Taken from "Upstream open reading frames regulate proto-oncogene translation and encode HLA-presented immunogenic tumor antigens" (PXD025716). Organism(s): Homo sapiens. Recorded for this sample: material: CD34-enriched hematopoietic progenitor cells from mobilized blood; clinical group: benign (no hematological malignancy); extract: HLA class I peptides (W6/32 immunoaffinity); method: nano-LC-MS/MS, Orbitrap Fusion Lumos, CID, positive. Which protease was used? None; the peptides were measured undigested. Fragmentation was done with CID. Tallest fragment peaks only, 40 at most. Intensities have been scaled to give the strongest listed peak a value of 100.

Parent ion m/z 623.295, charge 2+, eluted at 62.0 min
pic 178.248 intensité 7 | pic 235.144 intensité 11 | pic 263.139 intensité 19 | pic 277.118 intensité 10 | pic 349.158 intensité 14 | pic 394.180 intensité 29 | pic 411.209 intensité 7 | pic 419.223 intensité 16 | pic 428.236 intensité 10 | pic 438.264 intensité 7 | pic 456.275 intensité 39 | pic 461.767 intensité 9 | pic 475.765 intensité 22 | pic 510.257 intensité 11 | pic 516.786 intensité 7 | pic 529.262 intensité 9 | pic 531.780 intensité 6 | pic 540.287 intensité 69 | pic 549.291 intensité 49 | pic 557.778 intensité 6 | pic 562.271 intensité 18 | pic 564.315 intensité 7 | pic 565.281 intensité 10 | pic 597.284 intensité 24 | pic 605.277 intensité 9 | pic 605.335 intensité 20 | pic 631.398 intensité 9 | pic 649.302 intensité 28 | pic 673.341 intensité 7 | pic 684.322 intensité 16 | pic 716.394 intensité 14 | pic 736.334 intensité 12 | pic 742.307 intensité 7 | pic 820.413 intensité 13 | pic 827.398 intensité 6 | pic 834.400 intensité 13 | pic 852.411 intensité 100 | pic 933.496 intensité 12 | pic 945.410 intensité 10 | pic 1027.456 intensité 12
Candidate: VYMPASSYQSL, confident
Theoretical neutral mass: 1244.5747 Da | Bonds covered: 6 of 10 | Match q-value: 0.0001 | Source protein: Hyccin 2 (HYCC2, Q8IXS8) | Neutral mass: 1244.575 Da | Stretches of unproven order: V1-Y2, P4-A5, Y8-Q9, S10-L11
Fragment ions:
y4	510.257
y5	597.284
y6	684.322
y8	852.411
b2	263.139
b3	394.180
b5	562.271
b6	649.302
b7	736.334
b9	1027.456
y8-H2O	834.400
a2	235.144